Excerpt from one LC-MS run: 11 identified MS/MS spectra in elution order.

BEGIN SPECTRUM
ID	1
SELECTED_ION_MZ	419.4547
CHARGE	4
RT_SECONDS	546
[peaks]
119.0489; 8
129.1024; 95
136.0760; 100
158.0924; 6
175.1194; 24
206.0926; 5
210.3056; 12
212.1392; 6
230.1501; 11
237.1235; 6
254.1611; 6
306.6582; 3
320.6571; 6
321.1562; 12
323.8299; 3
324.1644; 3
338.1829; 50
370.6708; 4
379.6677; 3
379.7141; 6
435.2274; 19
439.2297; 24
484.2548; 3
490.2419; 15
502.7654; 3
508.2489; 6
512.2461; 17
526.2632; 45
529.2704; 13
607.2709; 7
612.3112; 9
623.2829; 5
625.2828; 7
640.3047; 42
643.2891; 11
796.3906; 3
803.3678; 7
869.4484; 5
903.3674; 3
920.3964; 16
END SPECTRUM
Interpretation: TYSRRTSSHSSSYR (confidence 0.90)
Mass error: +1.6 ppm
Protein's organism: Homo sapiens
Stretches of unproven order: T1-R4, R5-S10
Fragment ions: y1+ +R 175.1194, y2+ +Y 338.1829, y4+ +SS 512.2461, b4+ 508.2489, y1-NH3+ 158.0924, y2-NH3+ 321.1562, b4-H2O+ 490.2419, b5-NH3++ 324.1644, a2+ 237.1235, imm. Y 136.0760

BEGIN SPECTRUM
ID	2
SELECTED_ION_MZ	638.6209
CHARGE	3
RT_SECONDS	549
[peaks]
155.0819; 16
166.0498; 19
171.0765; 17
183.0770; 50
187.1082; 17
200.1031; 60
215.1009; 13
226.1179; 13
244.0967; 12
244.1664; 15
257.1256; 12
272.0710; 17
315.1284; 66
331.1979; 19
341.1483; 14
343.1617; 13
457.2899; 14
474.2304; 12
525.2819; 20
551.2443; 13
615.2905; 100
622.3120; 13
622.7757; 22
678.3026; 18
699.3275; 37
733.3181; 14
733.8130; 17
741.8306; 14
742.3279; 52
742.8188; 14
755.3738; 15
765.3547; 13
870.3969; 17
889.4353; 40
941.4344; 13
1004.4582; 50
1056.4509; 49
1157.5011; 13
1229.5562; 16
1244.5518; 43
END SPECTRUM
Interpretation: AQDVQQSTDADTEGHSPK (confidence 0.99)
Mass error: +0.5 ppm
Protein's organism: Homo sapiens
Stretches of unproven order: A1-Q2, V4-Q6, T12-E13, G14-H15, P17-K18
Fragment ions: y2+ +PK 244.1664, y3+ +S 331.1979, y5+ +GH 525.2819, y7+ +TE 755.3738, y8+ +D 870.3969, y9+ +A 941.4344, y10+ +D 1056.4509, y11+ +T 1157.5011, y12+ +S 1244.5518, y12++ 622.7757, b2+ +AQ 200.1031, b3+ +D 315.1284, y4-NH3++ 226.1179, y13-NH3++ 678.3026, y14-H2O++ 741.8306, y14-NH3++ 742.3279, b2-NH3+ 183.0770, internal DV-CO 187.1082, internal DV 215.1009, internal QQ 257.1256, internal QDV 343.1617

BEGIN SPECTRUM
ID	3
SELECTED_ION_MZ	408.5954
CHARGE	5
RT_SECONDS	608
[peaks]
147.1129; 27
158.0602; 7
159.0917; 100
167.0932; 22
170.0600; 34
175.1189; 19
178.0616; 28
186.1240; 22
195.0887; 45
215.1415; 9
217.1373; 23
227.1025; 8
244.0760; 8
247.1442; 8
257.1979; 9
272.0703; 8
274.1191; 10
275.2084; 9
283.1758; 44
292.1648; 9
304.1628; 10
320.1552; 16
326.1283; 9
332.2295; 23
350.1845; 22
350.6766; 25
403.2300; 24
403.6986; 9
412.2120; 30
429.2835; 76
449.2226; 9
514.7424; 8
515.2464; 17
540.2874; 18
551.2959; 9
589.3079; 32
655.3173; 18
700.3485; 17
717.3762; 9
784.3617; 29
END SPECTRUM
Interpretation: YKKPEC[+57.0215]QSDWQC[+57.0215]PGKK (confidence 0.99)
Mass error: +0.3 ppm
Protein's organism: Homo sapiens
Stretches of unproven order: Y1-K2, K3-C6, Q7-W10
Fragment ions: y1+ +K 147.1129, y2+ +K 275.2084, y3+ +G 332.2295, y4+ +P 429.2835, y4++ 215.1415, y5+ +C[+57.0215] 589.3079, y6+ +Q 717.3762, b2+ +YK 292.1648, b6++ 403.6986, y2-H2O+ 257.1979, y6-NH3+ 700.3485, y6-NH3++ 350.6766, b3-NH3+ 403.2300, internal GK 186.1240, internal PE 227.1025, internal PGK 283.1758, imm. W 159.0917

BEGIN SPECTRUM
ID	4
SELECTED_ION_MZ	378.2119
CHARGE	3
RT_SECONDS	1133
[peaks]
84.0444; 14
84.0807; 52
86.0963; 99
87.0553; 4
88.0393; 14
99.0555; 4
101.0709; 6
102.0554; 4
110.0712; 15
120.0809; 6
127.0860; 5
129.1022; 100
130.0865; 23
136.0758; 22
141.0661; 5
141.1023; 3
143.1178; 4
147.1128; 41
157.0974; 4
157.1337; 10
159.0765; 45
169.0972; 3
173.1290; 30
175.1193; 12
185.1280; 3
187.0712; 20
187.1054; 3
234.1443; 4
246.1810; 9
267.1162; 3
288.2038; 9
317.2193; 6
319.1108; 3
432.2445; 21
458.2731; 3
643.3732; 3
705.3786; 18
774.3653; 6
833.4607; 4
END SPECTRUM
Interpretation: DALKSSVDAVK (confidence 0.99)
Mass error: +0.3 ppm
Protein's organism: Homo sapiens
Stretches of unproven order: D1-A2, L3-K4, S5-V7
Fragment ions: y1+ +K 147.1128, y2+ +V 246.1810, y3+ +A 317.2193, y4+ +D 432.2445, y7+ +SSV 705.3786, b2+ +DA 187.0712, y1-H2O+ 129.1022, y1-NH3+ 130.0865, a1+ 88.0393, a2+ 159.0765, internal AL-CO 157.1337, internal AL 185.1280, imm. K-NH3 84.0807, imm. L/I 86.0963

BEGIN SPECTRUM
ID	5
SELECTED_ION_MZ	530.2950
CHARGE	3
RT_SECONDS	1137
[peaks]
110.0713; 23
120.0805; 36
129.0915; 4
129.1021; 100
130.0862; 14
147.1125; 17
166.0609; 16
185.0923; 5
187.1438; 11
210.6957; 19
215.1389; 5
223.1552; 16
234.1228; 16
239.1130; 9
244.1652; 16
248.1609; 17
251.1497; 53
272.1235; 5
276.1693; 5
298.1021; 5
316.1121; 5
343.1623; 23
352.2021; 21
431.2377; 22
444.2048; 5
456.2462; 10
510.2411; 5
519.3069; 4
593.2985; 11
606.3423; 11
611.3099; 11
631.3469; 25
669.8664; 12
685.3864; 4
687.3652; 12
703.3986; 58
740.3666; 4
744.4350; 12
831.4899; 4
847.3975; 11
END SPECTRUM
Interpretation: LHTTSAFKPSSAITK (confidence 0.99)
Mass error: +0.7 ppm
Protein's organism: Homo sapiens
Stretches of unproven order: L1-H2, T4-A6, S11-I13
Fragment ions: y1+ +K 147.1125, y2+ +T 248.1609, y5+ +SAI 519.3069, y6+ +S 606.3423, y7+ +P 703.3986, y8+ +K 831.4899, y13++ 669.8664, b2+ +LH 251.1497, b3+ +T 352.2021, b6+ +TSA 611.3099, y1-H2O+ 129.1021, y1-NH3+ 130.0862, y7-H2O+ 685.3864, b6-H2O+ 593.2985, b7-H2O+ 740.3666, a2+ 223.1552, internal PS 185.0923, internal IT-CO 187.1438, internal IT 215.1389, internal HT 239.1130, internal PSS 272.1235, internal FK 276.1693, internal PSSA 343.1623, internal PSSAI 456.2462, imm. H 110.0713, imm. F 120.0805

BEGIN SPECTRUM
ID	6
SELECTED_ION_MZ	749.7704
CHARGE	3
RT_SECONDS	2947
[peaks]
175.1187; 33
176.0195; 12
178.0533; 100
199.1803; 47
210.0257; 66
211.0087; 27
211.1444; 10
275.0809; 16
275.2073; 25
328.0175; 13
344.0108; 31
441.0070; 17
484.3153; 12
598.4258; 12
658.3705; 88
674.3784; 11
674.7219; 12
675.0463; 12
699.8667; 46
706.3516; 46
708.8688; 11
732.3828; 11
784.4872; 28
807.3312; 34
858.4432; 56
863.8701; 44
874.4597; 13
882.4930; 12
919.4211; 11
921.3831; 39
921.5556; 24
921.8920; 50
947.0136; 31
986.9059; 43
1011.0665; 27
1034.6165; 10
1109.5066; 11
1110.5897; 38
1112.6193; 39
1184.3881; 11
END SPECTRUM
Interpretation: LIKEGETITEVIHGEPIIKK (confidence 0.90)
Mass error: +0.3 ppm
Protein's organism: Homo sapiens
Stretches of unproven order: G5-V11, G14-E15, P16-I18
Fragment ions: y2+ +KK 275.2073, y5+ +PII 598.4258, y7+ +GE 784.4872, y8+ +H 921.5556, y9+ +I 1034.6165, y16++ 882.4930, y17++ +E 947.0136, y18++ +K 1011.0665, y18+++ 674.3784, b4+ 484.3153, a2+ 199.1803

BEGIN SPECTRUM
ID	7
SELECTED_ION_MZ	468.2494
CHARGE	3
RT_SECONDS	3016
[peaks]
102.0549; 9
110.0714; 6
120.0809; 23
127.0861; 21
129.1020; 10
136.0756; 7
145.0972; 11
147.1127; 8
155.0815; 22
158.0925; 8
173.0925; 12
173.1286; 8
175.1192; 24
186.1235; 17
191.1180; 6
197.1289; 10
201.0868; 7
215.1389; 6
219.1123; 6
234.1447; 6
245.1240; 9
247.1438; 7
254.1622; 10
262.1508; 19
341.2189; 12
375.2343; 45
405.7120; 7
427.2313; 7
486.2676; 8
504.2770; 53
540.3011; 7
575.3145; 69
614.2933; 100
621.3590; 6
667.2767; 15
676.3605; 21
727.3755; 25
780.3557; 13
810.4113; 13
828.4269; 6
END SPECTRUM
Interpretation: NLEFQGPLEISR (confidence 0.90)
Mass error: +0.8 ppm
Protein's organism: Homo sapiens
Stretches of unproven order: N1-L8
Fragment ions: y1+ +R 175.1192, y2+ +S 262.1508, y3+ +I 375.2343, y4+ +E 504.2770, y1-NH3+ 158.0925, y2-NH3+ 245.1240, y4-H2O+ 486.2676, b5-H2O+ 614.2933, internal GP-CO 127.0861, internal GP 155.0815, internal PLEIS 540.3011, imm. E 102.0549, imm. F 120.0809

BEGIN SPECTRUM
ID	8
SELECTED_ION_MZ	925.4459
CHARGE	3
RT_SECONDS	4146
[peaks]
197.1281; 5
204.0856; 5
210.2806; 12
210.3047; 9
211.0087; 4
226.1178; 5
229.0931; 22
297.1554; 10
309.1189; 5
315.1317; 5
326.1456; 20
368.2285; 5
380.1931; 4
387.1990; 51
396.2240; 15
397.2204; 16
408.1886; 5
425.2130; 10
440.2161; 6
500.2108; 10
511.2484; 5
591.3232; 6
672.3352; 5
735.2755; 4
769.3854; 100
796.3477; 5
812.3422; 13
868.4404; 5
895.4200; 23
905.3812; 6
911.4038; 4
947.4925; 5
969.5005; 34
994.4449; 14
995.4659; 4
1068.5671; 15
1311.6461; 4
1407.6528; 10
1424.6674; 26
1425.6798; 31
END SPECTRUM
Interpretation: DAQGQPQAVPVAGDENEVTVPGLDPDR (confidence 0.90)
Mass error: +0.1 ppm
Protein's organism: Homo sapiens
Stretches of unproven order: D1-Q3, G4-Q5, P6-A8, P10-E15, N16-E17, G22-D24, P25-R27
Fragment ions: y3+ +PDR 387.1990, y6+ +GLD 672.3352, y7+ +P 769.3854, y8+ +V 868.4404, y9+ +T 969.5005, y10+ +V 1068.5671, y12+ +NE 1311.6461, b3+ +DAQ 315.1317, b5+ +GQ 500.2108, b8+ +PQA 796.3477, b9+ +V 895.4200, internal VP 197.1281, internal QP 226.1178, internal PQA 297.1554, internal PQAV 396.2240, internal QPQA 425.2130, internal PVAGD 440.2161

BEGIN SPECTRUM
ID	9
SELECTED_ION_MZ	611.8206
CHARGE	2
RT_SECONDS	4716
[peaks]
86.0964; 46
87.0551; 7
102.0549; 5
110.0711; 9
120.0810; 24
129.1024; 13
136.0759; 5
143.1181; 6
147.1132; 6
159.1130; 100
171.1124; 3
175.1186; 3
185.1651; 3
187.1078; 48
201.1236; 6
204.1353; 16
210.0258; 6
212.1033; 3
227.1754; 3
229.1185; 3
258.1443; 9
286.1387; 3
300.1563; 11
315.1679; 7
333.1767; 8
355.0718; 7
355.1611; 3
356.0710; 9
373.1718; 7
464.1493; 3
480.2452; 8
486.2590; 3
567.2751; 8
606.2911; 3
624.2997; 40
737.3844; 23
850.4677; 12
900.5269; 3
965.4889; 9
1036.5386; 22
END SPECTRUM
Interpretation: SVADLLGSFEGK (confidence 0.99)
Mass error: +2.1 ppm
Protein's organism: Homo sapiens
Stretches of unproven order: S1-V2
Fragment ions: y1+ +K 147.1132, y2+ +G 204.1353, y3+ +E 333.1767, y4+ +F 480.2452, y5+ +S 567.2751, y6+ +G 624.2997, y7+ +L 737.3844, y8+ +L 850.4677, y9+ +D 965.4889, y10+ +A 1036.5386, b2+ +SV 187.1078, b3+ +A 258.1443, b4+ +D 373.1718, b5+ +L 486.2590, y1-H2O+ 129.1024, y3-H2O+ 315.1679, y6-H2O+ 606.2911, b4-H2O+ 355.1611, a2+ 159.1130, internal VA-CO 143.1181, internal VA 171.1124, internal DL-CO 201.1236, internal LL 227.1754, internal DL 229.1185, internal VAD 286.1387, internal ADL 300.1563, imm. L/I 86.0964, imm. E 102.0549, imm. F 120.0810

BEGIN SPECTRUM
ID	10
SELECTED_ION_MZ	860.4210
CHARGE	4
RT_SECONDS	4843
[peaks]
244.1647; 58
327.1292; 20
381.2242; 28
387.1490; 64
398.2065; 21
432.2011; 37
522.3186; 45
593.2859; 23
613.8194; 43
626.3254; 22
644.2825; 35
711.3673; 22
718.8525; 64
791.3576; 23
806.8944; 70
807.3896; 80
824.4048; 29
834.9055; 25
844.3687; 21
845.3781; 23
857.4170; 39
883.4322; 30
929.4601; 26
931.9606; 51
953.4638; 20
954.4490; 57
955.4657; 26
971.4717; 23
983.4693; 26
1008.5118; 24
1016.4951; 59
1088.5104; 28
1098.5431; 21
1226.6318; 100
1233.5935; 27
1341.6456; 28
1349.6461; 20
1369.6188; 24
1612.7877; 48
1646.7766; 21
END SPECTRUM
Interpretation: QTNVLMHFPLSLESQTPSSDPLSC[+57.0215]QFLHPK (confidence 0.90)
Mass error: -5.8 ppm
Protein's organism: Homo sapiens
Stretches of unproven order: Q1-H7, P9-Q15, P17-S19, P21-L22, C24-L27
Fragment ions: y2+ +PK 244.1647, y3+ +H 381.2242, y7+ 929.4601, y8+ +S 1016.4951, y10+ +PL 1226.6318, y10++ 613.8194, y11+ +D 1341.6456, y14+ +PSS 1612.7877, y14++ 806.8944, y15++ +T 857.4170, b7+ 824.4048, b8+ +F 971.4717, b29++ 1646.7766, b3-NH3+ 327.1292, b7-NH3+ 807.3896, b8-H2O+ 953.4638, b8-NH3+ 954.4490, internal PSSD 387.1490

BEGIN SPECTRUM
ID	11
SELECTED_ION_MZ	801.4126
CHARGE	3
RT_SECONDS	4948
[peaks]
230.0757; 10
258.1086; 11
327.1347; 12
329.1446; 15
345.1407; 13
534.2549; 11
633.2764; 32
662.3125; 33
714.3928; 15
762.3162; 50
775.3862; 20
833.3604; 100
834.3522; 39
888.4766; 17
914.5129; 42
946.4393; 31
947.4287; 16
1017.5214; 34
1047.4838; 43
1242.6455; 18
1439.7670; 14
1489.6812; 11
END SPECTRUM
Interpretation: MRDVVLSIVNDLTIAESNC[+57.0215]PR (confidence 0.90)
Mass error: +2.7 ppm
Protein's organism: Homo sapiens
Stretches of unproven order: M1-L6, S7-I8, V9-D11, S17-R21
Fragment ions: y5+ 633.2764, y6+ +E 762.3162, y7+ +A 833.3604, y8+ +I 946.4393, y9+ +T 1047.4838, b6+ 714.3928, b8+ +SI 914.5129, b11+ +VND 1242.6455, b13-NH3+ 1439.7670, internal ND 230.0757, internal VND 329.1446

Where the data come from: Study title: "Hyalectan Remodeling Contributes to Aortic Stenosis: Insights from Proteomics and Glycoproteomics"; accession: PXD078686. The material is from Homo sapiens. Conditions of this sample: material: aortic valve leaflet; extract: 4 M guanidine hydrochloride extract (core matrisome), deglycosylated. The digesting enzyme was trypsin. Instrument = Q Exactive HF; fragmentation = HCD.